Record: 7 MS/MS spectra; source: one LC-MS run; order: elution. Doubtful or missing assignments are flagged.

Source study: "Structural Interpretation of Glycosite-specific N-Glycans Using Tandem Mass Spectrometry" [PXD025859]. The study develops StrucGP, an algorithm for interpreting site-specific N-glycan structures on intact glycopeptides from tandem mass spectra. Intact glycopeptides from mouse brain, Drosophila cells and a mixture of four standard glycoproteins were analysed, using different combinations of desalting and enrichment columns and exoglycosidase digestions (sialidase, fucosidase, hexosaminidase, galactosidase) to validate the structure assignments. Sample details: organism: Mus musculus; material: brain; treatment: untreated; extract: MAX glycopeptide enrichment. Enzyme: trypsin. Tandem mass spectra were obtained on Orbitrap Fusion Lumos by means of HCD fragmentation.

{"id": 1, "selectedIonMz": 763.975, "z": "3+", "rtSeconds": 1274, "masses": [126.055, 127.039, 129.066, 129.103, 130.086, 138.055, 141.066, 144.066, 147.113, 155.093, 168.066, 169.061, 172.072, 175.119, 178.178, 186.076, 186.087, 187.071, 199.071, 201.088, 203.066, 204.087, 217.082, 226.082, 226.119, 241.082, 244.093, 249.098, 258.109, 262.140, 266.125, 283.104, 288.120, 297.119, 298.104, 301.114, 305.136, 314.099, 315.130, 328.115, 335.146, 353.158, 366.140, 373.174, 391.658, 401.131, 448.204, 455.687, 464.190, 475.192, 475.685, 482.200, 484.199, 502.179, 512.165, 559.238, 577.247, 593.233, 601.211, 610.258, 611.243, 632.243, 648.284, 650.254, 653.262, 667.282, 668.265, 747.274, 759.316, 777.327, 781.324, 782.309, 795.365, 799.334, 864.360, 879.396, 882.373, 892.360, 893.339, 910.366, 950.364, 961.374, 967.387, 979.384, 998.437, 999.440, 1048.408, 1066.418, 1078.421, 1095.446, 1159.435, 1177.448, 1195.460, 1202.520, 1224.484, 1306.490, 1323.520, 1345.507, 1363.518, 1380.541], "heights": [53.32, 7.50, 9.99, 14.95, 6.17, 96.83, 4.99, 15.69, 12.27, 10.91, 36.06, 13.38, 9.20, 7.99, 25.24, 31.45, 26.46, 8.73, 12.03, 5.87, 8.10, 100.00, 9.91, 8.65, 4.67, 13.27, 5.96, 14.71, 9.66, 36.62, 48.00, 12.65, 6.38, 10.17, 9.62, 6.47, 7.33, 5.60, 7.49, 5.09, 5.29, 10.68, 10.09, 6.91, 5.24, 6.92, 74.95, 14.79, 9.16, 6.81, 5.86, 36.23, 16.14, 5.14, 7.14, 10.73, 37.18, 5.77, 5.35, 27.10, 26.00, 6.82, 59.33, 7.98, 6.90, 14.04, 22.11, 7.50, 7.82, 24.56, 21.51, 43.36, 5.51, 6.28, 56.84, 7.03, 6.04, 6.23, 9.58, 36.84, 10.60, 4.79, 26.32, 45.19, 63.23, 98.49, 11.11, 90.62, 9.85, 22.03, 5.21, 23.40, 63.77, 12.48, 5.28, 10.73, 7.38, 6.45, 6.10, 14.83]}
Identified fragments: 129.103 (y1-H2O); 130.086 (y1-NH3); 147.113 (y1); 172.072 (internal-GN); 186.087 (internal-QG); 187.071 (internal-Q(+0.98)G); 199.071 (internal-SE-H2O); 201.088 (internal-EA); 203.066 (internal-SD); 217.082 (internal-SE); 249.098 (b2-NH3); 258.109 (internal-QE); 262.140 (y2); 266.125 (b2); 288.120 (internal-SEA); 297.119 (b5-H2O^2); 301.114 (internal-Q(+0.98)GN); 315.130 (internal-GQE); 335.146 (b3-H2O); 353.158 (b3); 373.174 (y3-H2O); 391.658 (b7^2); 448.204 (y4); 455.687 (b8^2); 464.190 (b4-H2O); 475.192 (b9-H2O^2); 475.685 (b9-NH3^2); 482.200 (b4); 484.199 (b9^2); 559.238 (y5-H2O); 577.247 (y5); 593.233 (b5-H2O); 611.243 (b5); 648.284 (y6); 650.254 (b6-H2O); 653.262 (y12-H2O^2); 668.265 (b6); 759.316 (y7-H2O); 777.327 (y7); 782.309 (b7); 864.360 (y8); 882.373 (a8); 892.360 (b8-H2O); 893.339 (b8-NH3); 910.366 (b8); 950.364 (b18^2); 961.374 (y9-H2O); 967.387 (b9); 979.384 (y9); 1048.408 (y10-H2O); 1066.418 (y10); 1078.421 (b10-NH3); 1095.446 (b10); 1177.448 (y11-H2O); 1195.460 (y11); 1224.484 (b11); 1306.490 (y12-NH3); 1323.520 (y12); 1363.518 (y13-NH3); 1380.541 (y13)
Ranked matches:
- HQSEQ(+0.98)GNQGQESDSEAEGEDK: 0.75
- HQSEQGN(+0.98)QGQESDSEAEGEDK: 0.20
The fragments leave the site open.

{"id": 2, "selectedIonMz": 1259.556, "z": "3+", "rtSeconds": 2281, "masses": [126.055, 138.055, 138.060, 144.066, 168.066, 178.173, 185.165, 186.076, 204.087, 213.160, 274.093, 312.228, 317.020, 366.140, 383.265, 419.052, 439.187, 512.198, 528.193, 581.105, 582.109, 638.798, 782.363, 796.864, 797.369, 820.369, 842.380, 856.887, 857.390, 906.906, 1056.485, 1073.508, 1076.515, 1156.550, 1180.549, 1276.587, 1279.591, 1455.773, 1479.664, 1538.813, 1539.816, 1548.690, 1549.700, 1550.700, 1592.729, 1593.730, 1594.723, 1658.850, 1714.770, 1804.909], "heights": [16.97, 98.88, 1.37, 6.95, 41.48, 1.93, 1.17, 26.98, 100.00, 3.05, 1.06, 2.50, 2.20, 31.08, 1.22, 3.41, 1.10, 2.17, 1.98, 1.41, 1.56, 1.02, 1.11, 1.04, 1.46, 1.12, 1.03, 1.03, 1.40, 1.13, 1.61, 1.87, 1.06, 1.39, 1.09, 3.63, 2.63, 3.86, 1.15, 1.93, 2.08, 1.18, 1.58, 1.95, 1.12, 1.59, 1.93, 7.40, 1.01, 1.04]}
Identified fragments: none made
Ranked matches: unassigned

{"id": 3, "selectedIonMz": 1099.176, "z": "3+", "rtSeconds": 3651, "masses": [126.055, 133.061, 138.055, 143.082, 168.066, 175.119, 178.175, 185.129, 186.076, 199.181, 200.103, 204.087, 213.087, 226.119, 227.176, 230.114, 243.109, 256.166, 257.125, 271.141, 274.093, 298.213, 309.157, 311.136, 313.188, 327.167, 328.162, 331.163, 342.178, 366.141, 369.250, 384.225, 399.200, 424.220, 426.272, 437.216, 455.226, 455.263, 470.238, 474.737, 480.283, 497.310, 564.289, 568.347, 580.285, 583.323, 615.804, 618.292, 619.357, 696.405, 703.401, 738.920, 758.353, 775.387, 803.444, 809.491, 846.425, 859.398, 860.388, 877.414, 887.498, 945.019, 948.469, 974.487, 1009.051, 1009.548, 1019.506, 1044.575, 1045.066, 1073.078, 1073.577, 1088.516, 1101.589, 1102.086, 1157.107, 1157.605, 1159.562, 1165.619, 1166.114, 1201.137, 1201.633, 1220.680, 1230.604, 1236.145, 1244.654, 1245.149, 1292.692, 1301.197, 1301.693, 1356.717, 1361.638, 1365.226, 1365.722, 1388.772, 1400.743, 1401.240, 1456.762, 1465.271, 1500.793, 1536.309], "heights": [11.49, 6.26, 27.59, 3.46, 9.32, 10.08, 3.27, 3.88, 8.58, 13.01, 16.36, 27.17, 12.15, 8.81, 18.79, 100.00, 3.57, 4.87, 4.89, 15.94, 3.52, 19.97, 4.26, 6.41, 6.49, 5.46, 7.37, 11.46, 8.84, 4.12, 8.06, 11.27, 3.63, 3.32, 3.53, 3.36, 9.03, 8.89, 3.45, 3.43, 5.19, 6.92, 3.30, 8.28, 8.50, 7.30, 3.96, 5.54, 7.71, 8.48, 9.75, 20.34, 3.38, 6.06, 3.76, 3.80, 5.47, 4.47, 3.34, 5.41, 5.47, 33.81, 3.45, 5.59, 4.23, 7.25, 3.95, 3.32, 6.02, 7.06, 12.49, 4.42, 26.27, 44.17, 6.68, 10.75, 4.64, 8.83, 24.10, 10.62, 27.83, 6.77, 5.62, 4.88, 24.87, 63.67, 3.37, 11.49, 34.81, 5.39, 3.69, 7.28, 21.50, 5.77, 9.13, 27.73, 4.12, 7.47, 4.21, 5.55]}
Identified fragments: 133.061 (y1); 213.087 (y2-NH3); 230.114 (y2); 331.163 (y3); 580.285 (b11^2); 615.804 (b12^2); 758.353 (b7-NH3); 775.387 (b7); 846.425 (b8); 974.487 (b9); 1159.562 (b11); 1230.604 (b12); 1361.638 (b13)
Ranked matches:
- NPHVQQAAQNAAMGAAQGAMNQPQTQYSATPN: 0.90
Calculated mass: 3294.4895 Da
Cleavages seen: 9 of 31
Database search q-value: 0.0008
Termini: one end was not made by the enzyme

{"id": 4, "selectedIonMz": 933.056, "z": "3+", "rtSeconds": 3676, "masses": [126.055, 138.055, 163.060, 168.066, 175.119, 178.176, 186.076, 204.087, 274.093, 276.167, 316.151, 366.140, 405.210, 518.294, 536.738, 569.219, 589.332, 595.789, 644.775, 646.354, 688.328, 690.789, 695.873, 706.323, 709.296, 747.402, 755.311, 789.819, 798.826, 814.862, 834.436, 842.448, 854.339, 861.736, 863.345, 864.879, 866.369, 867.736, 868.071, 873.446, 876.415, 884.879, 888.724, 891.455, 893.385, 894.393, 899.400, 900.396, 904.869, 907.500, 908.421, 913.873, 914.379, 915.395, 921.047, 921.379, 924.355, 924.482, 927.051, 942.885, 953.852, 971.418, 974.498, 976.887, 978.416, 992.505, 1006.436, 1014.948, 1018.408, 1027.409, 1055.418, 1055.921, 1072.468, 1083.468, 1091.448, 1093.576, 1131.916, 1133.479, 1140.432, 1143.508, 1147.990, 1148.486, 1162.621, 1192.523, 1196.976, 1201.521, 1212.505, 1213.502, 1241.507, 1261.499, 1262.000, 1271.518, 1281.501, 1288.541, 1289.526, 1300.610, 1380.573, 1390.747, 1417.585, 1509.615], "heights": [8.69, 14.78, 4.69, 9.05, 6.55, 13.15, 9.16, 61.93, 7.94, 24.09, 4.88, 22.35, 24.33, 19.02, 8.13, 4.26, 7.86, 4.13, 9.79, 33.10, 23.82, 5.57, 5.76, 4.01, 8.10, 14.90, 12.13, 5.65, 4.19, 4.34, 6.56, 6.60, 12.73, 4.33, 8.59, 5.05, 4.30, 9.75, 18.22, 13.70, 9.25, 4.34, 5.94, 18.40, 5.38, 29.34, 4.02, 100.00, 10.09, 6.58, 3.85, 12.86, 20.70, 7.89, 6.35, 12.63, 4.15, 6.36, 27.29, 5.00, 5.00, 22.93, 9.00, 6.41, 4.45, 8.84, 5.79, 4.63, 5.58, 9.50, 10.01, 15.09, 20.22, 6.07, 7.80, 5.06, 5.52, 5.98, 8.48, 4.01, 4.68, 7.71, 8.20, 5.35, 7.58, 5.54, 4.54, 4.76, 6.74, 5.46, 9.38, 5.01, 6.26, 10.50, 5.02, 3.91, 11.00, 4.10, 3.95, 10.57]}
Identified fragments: 175.119 (y1); 276.167 (y2); 316.151 (b3); 405.210 (y3); 518.294 (y4); 536.738 (y10^2); 589.332 (y5); 595.789 (y12-H3PO4^2); 644.775 (y12^2); 646.354 (y6); 688.328 (b6); 690.789 (b12^2); 706.323 (b13-H3PO4^2); 709.296 (y13^2); 747.402 (y7); 755.311 (b13^2); 789.819 (b14-H2O^2); 798.826 (b14^2); 834.436 (y8); 854.339 (b15-H2O^2); 863.345 (b15^2); 873.446 (y9-H2O); 891.455 (y9); 900.396 (prec-H3PO4^3); 904.869 (b16-H3PO4^2); 914.379 (y17-H2O^2); 927.051 (prec-H2O^3); 953.852 (b16^2); 974.498 (y10-H3PO4); 976.887 (b18-H3PO4^2); 1006.436 (y19-H3PO4^2); 1027.409 (b19-H3PO4^2); 1055.418 (y19^2); 1055.921 (b20-H3PO4^2); 1072.468 (y10); 1091.448 (b21-H3PO4^2); 1131.916 (b21-NH3^2); 1133.479 (y20^2); 1140.432 (b21^2); 1147.990 (b22-H3PO4^2); 1148.486 (b22-H3PO4^2 13C); 1192.523 (y22-H3PO4^2); 1196.976 (b22^2); 1201.521 (y11); 1212.505 (b23-H3PO4^2); 1241.507 (y22^2); 1261.499 (b23^2); 1262.000 (b23^2 13C); 1271.518 (y12-NH3); 1281.501 (b11); 1288.541 (y12); 1289.526 (y23-NH3^2); 1380.573 (b12); 1417.585 (y13); 1509.615 (b13)
Ranked matches:
- SDISERPS(+79.97)VDDVESET(+79.97)GSTGALETR: 0.45
- SDISERPS(+79.97)VDDVESETGS(+79.97)TGALETR: 0.40
- SDISERPS(+79.97)VDDVES(+79.97)ETGSTGALETR: 0.05
The fragments leave the site open.

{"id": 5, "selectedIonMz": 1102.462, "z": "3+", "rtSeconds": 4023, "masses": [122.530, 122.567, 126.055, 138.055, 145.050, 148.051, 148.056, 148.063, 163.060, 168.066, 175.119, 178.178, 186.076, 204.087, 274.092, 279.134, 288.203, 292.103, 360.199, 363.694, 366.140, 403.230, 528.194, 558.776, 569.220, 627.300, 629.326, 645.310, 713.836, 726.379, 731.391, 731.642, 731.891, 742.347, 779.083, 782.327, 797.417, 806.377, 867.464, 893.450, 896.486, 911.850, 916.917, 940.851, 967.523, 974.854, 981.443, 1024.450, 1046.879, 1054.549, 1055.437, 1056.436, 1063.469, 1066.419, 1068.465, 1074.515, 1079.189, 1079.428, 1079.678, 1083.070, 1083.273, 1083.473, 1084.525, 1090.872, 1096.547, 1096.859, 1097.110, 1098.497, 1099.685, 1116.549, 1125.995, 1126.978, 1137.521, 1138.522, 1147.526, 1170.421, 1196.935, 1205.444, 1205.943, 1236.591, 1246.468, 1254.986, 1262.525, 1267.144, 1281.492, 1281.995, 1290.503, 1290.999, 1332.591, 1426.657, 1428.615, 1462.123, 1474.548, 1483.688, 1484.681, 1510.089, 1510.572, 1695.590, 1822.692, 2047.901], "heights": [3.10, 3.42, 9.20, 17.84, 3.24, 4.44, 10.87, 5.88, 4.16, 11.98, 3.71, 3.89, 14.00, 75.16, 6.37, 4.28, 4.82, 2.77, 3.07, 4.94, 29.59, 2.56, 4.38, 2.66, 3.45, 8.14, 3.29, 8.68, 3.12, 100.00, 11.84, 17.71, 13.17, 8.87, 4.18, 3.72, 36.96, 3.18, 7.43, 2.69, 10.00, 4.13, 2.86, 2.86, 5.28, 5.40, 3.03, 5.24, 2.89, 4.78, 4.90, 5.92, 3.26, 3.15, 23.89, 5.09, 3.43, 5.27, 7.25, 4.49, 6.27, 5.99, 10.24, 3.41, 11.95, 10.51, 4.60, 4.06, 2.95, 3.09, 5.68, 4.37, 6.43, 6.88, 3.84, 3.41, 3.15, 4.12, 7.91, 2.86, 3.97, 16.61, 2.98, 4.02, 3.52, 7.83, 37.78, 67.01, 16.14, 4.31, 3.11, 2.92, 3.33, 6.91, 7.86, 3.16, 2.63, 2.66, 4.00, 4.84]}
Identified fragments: 175.119 (y1); 288.203 (y2); 363.694 (y6^2); 403.230 (y3); 629.326 (y5); 713.836 (y13^2); 726.379 (y6); 742.347 (y14^2); 782.327 (b7); 797.417 (y7); 896.486 (y8); 911.850 (b15^2); 916.917 (y17^2); 967.523 (y9); 1054.549 (y10); 1055.437 (b9); 1056.436 (b9 13C); 1196.935 (b21-NH3^2); 1205.444 (b21^2); 1205.943 (b21^2 13C); 1246.468 (b22-NH3^2); 1254.986 (b22^2); 1262.525 (y22^2); 1281.492 (b23-H2O^2); 1281.995 (b23-NH3^2); 1290.503 (b23^2); 1290.999 (b23^2 13C); 1426.657 (y13); 1483.688 (y14); 1484.681 (y14 13C); 1822.692 (b15)
Ranked matches:
- GHC(+57.02)QEGLC(+57.02)IC(+57.02)EEGYQ(+0.98)GPDC(+57.02)SAVAPPEDLR: 0.55
- another sequence or form: 0.45

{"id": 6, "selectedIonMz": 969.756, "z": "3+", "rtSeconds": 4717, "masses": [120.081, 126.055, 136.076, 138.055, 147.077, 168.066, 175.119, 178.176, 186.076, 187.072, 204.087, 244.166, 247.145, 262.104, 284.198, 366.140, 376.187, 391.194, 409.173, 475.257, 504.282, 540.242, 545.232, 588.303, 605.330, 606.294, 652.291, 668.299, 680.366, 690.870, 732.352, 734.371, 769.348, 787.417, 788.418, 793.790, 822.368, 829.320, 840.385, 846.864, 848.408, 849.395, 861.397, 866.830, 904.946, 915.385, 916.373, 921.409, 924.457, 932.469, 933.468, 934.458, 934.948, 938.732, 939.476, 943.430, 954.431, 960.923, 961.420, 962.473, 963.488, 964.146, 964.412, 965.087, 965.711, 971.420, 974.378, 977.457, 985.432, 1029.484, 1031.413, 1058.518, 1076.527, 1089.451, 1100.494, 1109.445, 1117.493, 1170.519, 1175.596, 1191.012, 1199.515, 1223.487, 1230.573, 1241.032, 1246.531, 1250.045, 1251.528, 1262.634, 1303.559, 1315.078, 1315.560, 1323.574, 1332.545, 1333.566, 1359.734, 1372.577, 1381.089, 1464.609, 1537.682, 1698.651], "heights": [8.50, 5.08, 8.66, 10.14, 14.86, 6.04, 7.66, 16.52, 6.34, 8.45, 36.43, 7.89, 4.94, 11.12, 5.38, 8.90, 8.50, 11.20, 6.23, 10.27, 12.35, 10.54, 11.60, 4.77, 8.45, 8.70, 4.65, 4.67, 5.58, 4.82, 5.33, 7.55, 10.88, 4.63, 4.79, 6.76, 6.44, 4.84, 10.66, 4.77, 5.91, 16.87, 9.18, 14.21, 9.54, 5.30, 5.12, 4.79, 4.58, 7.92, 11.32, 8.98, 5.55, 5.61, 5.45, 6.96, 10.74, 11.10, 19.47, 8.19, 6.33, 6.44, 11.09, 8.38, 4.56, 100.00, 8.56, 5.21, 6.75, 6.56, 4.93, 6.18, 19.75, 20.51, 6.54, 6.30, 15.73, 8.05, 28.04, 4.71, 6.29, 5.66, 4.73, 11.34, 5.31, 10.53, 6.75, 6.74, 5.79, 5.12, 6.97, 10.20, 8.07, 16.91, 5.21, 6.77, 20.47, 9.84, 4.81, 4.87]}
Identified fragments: 120.081 (imm. F); 136.076 (imm. Y); 147.077 (y2); 262.104 (y3); 284.198 (b3); 409.173 (y4); 504.282 (b5); 605.330 (b6); 734.371 (b7); 849.395 (b8); 866.830 (y16^2); 977.457 (b9); 1058.518 (b10-H2O); 1076.527 (b10); 1109.445 (y11); 1175.596 (b11); 1191.012 (b22-NH3^2); 1199.515 (b22^2); 1223.487 (y12); 1241.032 (b23-H2O^2); 1250.045 (b23^2); 1262.634 (b12); 1323.574 (b24^2); 1372.577 (b25-NH3^2); 1381.089 (b25^2); 1537.682 (b14)
Ranked matches:
- GILGYTEDQVVSC(+57.02)DFNSNSHSSTFDAG: 0.99
Calculated mass: 2906.2301 Da
Cleavages seen: 16 of 26
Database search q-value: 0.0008
Termini: one end was not made by the enzyme

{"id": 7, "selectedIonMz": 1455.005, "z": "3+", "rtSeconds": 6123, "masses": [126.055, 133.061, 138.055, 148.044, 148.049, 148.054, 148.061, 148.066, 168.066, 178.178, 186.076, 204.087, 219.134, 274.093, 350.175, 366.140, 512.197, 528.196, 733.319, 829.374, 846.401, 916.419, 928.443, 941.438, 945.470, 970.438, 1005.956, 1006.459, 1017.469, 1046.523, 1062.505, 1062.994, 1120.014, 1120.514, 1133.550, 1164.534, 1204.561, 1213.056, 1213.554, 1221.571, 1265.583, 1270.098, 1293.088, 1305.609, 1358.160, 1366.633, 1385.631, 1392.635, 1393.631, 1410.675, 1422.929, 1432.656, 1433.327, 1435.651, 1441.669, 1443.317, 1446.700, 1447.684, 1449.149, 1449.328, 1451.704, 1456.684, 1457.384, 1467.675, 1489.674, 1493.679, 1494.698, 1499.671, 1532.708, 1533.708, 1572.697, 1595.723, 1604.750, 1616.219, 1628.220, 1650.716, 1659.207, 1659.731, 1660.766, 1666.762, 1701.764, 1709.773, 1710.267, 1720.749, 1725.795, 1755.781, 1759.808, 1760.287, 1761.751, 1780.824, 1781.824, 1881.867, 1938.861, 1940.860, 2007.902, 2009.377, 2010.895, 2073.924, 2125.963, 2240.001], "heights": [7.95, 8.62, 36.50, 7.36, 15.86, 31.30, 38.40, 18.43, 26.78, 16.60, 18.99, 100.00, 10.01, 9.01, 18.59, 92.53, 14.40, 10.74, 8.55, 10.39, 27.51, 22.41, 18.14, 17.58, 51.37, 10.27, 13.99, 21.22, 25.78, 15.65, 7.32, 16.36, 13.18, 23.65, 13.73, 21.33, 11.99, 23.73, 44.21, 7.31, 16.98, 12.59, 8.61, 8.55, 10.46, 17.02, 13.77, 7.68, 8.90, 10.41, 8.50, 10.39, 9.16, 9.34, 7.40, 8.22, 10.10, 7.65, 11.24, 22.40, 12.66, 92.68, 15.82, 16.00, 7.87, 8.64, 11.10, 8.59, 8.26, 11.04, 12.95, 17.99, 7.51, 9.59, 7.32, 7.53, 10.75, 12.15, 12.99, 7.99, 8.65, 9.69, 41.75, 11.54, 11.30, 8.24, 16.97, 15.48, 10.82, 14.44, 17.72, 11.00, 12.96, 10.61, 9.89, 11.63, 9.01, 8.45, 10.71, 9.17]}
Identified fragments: none made
Ranked matches: none found